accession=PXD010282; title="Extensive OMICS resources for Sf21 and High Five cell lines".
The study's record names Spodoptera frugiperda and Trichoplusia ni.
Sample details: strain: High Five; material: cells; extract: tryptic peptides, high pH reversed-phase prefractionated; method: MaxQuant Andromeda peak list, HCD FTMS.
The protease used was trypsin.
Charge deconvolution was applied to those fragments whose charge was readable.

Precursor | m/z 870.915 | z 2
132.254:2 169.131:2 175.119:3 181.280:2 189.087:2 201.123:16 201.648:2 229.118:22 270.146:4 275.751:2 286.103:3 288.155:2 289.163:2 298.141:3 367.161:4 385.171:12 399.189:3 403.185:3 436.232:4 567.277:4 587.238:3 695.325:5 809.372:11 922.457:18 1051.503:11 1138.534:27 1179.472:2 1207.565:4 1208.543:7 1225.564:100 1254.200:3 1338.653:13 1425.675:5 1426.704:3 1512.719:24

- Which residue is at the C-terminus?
  Arginine, written R.

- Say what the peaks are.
  - y1+ +R, 175.119
- y2+ +N, 289.163
- y3+ +F, 436.232
- y4+ +M, 567.277
- y5+ +Q, 695.325
- y6+ +N, 809.372
- y7+ +L, 922.457
- y8+ +E, 1051.503
- y9+ +S, 1138.534
- y10+ +S, 1225.564
- y11+ +I, 1338.653
- y12+ +S, 1425.675
- y13+ +S, 1512.719
- b2+ +VE, 229.118
- b4+ +SS, 403.185
- y10-H2O+, 1207.565
- y10-NH3+, 1208.543
- b3-H2O+, 298.141
- b4-H2O+, 385.171
- a2+, 201.123
- a3+, 288.155

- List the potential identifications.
  VESSISSELNQMFNR
Assignment confidence: 0.99

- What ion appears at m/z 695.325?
  The identity of the m/z 695.325 peak is y5+: the last 5 residues (QMFNR), charge 1+.

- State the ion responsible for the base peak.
  Peak m/z 1225.564 -> y10+: the last 10 residues (SSELNQMFNR), charge 1+.

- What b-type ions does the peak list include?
  b2 and b4.

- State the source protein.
  Tetratricopeptide repeat protein 21B-like (LOC113500604, A0A7E5W9D5, Trichoplusia ni), residues 812 to 826.